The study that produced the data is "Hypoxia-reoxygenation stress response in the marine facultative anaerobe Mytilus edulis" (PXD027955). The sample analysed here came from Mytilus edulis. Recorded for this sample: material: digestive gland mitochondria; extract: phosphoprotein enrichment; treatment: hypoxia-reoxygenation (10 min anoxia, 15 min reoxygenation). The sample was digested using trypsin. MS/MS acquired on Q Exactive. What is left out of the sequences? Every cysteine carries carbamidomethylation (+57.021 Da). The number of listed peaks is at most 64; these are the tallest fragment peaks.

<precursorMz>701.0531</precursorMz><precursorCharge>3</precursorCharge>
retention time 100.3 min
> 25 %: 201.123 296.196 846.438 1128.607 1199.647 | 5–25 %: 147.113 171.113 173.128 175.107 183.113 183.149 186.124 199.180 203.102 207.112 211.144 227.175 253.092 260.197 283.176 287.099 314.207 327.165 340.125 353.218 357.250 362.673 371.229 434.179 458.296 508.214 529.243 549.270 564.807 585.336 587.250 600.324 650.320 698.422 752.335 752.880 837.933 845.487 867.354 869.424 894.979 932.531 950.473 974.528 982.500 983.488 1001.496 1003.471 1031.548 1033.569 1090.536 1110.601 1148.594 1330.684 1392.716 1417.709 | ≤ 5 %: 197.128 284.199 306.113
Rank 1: ISLLGLSSMAPGKPVTCEIK [confident]
Elemental formula: C92H161N23O28S2
Calculated monoisotopic mass: 2100.1323 Da
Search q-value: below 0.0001
Protein's organism: Mytilus edulis
Measured neutral mass: 2100.137 Da
Order taken from the database: I1-S2, G5-L6, P14-V15, C17-E18
Ions assigned: [(1128.607, "y10"), (846.438, "y7"), (296.196, "b3-H2O"), (1199.647, "y11"), (201.123, "b2"), (837.933, "y16++"), (283.176, "internal-PGK"), (173.128, "a2"), (564.807, "y10++"), (752.880, "y14++"), (147.113, "y1"), (1031.548, "y9"), (650.320, "y5"), (371.229, "y3-H2O"), (260.197, "y2"), (183.113, "b2-H2O"), (314.207, "b3"), (199.180, "internal-LL-CO"), (549.270, "y4"), (171.113, "internal-LG"), (587.250, "internal-PVTCE"), (974.528, "y8"), (227.175, "internal-LL"), (1330.684, "y12"), (186.124, "internal-GK"), (600.324, "y11++"), (1417.709, "y13"), (1110.601, "y10-H2O"), (284.199, "internal-LLG"), (306.113, "internal-SSM"), (197.128, "internal-PV")]